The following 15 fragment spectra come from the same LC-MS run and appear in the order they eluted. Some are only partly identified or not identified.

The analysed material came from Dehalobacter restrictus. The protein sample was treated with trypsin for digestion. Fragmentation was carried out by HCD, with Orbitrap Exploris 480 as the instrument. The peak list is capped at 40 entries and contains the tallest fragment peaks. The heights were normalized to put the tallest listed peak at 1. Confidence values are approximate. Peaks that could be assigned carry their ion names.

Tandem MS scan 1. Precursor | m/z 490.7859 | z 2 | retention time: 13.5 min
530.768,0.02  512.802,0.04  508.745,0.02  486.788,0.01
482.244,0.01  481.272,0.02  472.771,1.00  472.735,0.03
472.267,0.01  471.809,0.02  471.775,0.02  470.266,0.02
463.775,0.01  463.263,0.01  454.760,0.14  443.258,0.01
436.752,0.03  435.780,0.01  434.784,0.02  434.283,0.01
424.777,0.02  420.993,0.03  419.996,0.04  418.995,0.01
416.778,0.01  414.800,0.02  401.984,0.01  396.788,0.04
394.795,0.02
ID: no peptide assigned

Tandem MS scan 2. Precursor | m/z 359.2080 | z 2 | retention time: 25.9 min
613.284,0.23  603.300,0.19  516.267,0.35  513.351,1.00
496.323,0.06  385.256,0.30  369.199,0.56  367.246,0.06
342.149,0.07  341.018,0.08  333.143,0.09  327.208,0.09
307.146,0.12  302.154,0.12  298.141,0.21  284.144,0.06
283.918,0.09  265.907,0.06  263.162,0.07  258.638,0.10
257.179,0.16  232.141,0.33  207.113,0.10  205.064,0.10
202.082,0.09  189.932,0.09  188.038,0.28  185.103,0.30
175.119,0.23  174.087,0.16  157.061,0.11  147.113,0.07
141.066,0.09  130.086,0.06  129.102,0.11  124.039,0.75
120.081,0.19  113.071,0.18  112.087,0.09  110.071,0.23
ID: no reliable match

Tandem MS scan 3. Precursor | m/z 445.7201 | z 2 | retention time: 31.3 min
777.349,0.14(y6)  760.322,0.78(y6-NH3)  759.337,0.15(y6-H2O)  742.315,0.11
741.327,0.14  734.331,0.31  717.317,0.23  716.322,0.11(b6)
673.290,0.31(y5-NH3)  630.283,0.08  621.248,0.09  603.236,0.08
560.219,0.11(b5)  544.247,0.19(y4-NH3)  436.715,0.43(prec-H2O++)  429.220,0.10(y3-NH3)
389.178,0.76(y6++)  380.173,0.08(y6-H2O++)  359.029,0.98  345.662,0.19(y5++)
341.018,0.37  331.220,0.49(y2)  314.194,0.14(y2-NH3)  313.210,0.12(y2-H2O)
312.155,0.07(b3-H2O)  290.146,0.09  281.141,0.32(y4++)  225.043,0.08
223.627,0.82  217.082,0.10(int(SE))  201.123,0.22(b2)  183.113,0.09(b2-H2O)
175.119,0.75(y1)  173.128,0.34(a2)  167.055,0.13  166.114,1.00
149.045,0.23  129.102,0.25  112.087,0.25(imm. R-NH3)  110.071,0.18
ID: LSEDDRR, 85%

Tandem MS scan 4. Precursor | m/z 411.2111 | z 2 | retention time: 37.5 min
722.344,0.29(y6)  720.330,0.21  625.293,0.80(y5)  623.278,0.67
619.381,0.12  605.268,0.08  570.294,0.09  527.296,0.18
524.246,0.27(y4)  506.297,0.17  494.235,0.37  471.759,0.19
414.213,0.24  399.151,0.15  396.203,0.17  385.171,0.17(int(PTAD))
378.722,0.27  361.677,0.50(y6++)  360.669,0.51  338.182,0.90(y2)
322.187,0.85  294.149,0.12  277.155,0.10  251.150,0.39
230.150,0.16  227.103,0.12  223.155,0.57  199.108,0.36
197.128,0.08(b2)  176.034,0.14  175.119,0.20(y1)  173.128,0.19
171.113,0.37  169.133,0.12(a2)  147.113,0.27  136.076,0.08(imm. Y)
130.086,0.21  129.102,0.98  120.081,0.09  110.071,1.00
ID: VPTADYR, 90%

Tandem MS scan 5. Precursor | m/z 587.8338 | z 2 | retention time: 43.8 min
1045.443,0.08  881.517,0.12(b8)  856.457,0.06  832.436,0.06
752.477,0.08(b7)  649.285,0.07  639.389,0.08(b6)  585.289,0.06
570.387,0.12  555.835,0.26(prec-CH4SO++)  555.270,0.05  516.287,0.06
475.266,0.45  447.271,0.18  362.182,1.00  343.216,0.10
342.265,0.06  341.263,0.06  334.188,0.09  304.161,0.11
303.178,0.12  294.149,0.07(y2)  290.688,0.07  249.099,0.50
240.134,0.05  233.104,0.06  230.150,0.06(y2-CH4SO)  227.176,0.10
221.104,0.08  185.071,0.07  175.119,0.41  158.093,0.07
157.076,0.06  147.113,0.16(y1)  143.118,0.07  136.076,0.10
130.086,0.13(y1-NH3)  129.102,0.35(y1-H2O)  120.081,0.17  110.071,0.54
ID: RLAQAVLEM[Oxidation]K, 80%

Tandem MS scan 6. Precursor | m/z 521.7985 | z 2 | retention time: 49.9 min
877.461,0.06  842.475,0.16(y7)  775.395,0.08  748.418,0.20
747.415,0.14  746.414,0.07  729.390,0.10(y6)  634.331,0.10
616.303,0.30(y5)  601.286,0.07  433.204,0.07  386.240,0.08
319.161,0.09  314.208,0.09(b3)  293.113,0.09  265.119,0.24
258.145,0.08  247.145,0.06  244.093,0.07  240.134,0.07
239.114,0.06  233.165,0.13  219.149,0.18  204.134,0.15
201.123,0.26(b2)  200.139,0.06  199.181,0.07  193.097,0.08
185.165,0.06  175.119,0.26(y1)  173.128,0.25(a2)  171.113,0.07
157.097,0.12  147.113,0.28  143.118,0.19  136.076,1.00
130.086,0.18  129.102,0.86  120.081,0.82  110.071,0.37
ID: TVIIPTENR, 75%

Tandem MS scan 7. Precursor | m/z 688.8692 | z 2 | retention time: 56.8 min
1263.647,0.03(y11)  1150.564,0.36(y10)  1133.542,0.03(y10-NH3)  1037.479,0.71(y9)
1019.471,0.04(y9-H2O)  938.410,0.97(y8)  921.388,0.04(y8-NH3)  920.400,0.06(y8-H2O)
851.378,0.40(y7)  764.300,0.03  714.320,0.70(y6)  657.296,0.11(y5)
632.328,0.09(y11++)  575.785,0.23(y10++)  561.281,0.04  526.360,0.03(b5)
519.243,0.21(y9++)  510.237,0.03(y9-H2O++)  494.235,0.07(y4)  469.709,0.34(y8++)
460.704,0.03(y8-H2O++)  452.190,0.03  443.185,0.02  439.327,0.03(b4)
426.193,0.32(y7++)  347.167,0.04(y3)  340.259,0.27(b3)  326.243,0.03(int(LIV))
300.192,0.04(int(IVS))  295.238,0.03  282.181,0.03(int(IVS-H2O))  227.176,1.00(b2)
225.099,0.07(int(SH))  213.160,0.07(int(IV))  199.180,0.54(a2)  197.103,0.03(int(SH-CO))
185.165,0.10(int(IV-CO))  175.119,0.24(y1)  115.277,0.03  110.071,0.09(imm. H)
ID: LLIVSHGYFGDR, 99%

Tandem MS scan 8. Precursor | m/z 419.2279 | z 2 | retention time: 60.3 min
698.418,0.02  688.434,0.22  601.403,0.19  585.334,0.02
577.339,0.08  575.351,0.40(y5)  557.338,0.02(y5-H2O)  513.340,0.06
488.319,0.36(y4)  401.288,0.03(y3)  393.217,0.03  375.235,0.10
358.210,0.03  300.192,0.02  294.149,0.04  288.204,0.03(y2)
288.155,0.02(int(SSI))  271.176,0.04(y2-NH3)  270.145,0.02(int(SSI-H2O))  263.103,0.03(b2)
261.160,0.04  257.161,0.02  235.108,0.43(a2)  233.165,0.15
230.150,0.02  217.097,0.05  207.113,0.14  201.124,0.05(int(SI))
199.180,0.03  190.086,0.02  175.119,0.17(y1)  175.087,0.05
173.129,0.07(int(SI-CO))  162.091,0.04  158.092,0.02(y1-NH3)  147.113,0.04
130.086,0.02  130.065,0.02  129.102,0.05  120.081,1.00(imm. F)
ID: DFSSILR, 90%

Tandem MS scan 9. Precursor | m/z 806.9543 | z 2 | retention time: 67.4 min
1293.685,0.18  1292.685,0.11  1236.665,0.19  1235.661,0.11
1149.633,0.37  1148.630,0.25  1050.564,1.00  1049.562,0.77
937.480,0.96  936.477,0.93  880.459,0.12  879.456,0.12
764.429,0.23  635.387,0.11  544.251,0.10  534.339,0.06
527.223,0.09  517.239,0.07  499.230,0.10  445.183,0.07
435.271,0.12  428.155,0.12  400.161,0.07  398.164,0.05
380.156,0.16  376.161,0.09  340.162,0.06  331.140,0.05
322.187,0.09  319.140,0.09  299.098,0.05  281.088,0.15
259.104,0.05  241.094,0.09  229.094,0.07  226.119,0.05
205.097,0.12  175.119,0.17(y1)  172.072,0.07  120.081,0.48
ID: NLSQEQLAILAGVTR, 30%
Likely interfering peptide: FGNGSVLGDETVLFR, 2+, precursor 805.91. Ions: 205.097 [b2]; 319.140 [b3]; 322.187 [y2]; 376.161 [b4]; 435.271 [y3]; 534.339 [y4]; 635.387 [y5]; 764.429 [y6]; 879.456 [y7]; 936.477 [y8]; 1049.562 [y9]; 1148.630 [y10]; 1235.661 [y11]; 1292.685 [y12]

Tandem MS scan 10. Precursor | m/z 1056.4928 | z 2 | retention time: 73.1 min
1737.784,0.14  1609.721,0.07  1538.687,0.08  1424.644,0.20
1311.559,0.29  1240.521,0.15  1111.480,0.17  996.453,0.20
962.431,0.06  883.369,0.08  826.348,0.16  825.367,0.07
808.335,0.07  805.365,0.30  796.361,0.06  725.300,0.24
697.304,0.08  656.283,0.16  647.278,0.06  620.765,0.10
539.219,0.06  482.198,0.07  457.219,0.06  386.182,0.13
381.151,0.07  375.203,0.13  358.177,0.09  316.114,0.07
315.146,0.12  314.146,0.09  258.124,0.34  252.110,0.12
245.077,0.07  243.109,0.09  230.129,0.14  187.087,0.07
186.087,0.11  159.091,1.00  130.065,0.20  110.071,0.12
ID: unassigned

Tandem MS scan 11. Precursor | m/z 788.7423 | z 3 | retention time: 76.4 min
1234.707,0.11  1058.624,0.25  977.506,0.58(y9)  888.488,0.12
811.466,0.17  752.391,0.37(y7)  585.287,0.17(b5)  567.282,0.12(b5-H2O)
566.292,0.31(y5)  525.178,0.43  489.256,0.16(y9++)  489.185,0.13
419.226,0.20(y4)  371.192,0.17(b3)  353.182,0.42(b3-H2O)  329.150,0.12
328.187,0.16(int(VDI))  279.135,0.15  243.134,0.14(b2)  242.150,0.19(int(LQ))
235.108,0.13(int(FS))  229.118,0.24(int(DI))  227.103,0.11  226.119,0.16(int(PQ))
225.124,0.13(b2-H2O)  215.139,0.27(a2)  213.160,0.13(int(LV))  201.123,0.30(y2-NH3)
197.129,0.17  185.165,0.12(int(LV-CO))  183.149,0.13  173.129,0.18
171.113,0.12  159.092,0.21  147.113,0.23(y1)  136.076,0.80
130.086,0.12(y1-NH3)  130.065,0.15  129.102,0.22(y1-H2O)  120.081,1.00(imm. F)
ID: ELQVDILVDFTNPQSVFSNAK, 90%

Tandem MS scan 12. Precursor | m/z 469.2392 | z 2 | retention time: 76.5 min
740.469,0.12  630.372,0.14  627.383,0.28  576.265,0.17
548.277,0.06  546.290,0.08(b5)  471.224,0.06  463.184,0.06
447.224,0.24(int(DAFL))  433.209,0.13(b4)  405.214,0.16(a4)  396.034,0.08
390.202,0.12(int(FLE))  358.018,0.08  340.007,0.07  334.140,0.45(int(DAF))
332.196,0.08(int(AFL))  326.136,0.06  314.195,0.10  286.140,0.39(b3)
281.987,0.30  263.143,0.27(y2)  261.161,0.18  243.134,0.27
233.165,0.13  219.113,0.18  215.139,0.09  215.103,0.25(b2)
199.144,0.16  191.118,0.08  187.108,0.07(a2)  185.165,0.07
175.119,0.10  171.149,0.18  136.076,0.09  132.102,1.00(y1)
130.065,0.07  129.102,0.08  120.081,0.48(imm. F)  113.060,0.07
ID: VDAFLEML, 90%

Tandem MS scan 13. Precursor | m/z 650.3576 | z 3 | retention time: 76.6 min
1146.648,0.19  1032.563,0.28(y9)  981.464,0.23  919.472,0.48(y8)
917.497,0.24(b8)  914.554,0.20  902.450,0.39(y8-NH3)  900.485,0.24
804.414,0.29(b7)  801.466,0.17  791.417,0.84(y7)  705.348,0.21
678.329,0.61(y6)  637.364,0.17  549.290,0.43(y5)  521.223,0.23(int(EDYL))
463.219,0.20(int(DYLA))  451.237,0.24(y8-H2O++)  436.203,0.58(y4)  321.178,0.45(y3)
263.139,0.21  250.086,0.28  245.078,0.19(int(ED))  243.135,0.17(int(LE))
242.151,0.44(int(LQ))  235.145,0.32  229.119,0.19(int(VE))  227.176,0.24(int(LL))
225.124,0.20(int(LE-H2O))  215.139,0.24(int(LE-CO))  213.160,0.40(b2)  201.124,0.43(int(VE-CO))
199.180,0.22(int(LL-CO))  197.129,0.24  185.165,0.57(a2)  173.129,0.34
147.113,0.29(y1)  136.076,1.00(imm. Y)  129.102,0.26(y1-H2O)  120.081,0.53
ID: LVEDYLALLQLEIDSSK, 99%

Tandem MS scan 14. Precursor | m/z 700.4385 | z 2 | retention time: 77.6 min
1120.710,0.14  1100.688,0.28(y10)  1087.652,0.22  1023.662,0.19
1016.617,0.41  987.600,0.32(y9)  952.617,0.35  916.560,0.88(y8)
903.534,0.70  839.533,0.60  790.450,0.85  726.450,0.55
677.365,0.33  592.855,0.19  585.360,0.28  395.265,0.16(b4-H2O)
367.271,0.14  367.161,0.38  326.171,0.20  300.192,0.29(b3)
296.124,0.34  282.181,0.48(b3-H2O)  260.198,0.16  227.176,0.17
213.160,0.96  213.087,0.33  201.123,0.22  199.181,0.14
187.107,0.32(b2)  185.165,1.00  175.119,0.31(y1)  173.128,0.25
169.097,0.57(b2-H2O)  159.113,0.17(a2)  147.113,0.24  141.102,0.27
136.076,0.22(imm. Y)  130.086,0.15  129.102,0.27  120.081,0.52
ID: SVILAPLYALIAR, 90%
Likely interfering peptide: ESPALIIM[Oxidation]ELLR, 2+, precursor 700.90. Ions: 677.365 [y5]; 790.450 [y6]; 903.534 [y7]; 1016.617 [y8]; 1087.652 [y9]

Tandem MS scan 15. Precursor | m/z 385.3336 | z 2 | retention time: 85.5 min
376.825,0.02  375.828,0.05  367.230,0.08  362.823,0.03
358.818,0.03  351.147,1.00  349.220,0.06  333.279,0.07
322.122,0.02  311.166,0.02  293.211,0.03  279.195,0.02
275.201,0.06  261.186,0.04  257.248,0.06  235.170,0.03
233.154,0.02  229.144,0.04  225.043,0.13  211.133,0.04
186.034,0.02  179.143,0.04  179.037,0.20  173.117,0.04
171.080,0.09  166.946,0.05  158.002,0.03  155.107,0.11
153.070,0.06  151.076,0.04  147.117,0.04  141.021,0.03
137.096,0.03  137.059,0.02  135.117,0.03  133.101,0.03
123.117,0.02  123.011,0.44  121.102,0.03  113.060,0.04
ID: no peptide assigned